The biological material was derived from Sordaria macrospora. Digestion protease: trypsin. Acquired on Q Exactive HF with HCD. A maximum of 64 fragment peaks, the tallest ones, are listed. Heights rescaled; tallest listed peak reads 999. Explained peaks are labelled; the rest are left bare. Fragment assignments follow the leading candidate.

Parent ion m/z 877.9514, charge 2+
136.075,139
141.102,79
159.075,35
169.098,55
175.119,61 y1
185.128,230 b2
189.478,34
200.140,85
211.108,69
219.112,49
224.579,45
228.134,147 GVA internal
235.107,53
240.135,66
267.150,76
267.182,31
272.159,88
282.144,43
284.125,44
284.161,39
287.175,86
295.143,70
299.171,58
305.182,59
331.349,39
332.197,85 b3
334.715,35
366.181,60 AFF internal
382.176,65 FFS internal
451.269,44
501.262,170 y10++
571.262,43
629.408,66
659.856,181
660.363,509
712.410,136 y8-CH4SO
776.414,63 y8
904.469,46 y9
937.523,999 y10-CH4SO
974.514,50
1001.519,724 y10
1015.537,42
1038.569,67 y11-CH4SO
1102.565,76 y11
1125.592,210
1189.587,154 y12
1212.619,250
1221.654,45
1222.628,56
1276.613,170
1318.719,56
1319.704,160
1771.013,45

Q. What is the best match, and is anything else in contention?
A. IAFFSSTPQGGGVALM[Oxidation]R
Conf.: 99%